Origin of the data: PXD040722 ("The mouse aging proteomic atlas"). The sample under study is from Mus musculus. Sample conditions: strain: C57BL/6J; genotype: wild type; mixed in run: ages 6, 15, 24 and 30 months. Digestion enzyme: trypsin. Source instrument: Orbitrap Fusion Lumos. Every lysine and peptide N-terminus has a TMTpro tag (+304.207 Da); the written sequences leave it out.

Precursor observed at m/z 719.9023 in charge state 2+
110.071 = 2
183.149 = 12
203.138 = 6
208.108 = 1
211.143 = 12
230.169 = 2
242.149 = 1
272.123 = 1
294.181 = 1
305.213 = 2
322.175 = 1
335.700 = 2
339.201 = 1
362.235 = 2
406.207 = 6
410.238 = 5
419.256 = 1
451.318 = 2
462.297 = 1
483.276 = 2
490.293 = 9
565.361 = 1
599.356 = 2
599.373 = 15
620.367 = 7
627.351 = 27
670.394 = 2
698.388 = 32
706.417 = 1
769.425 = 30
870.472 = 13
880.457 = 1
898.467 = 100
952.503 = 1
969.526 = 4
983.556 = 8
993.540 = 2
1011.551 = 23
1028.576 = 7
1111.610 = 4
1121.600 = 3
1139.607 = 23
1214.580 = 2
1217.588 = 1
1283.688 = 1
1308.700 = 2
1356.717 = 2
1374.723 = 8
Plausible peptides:
1. GQHAAEIQPLA: 0.99
Mods: only the fixed ones | Precursor error: -0.0 ppm | Bond coverage: 9 of 10 | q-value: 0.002 | From protein: Myoglobin (Mb, P04247) | Residues: 81-91 | Neutral mass: 1437.790 Da | Peptide ends: one end was not made by the enzyme | Residues whose order the peaks leave open: L10-A11
Marked peaks:
110.071 = 2 = immonium H
183.149 = 12 = int(PL-CO)
203.138 = 6 = y2+
208.108 = 1 = ?
211.143 = 12 = int(PL)
230.169 = 2 = ?
242.149 = 1 = int(IQ)
272.123 = 1 = int(AAE)
294.181 = 1 = ?
305.213 = 2 = tag ion
322.175 = 1 = ?
335.700 = 2 = ?
339.201 = 1 = int(IQP)
362.235 = 2 = b1+
406.207 = 6 = ?
410.238 = 5 = y4-H2O+
419.256 = 1 = ?
451.318 = 2 = ?
462.297 = 1 = a2+
483.276 = 2 = ?
490.293 = 9 = b2+
565.361 = 1 = ?
599.356 = 2 = a3+
599.373 = 15 = ?
620.367 = 7 = ?
627.351 = 27 = b3+
670.394 = 2 = a4+
698.388 = 32 = b4+
706.417 = 1 = ?
769.425 = 30 = b5+
870.472 = 13 = a6+
880.457 = 1 = b6-H2O+
898.467 = 100 = b6+
952.503 = 1 = ?
969.526 = 4 = ?
983.556 = 8 = a7+
993.540 = 2 = b7-H2O+
1011.551 = 23 = b7+
1028.576 = 7 = ?
1111.610 = 4 = a8+
1121.600 = 3 = b8-H2O+
1139.607 = 23 = b8+
1214.580 = 2 = ?
1217.588 = 1 = ?
1283.688 = 1 = ?
1308.700 = 2 = ?
1356.717 = 2 = ?
1374.723 = 8 = ?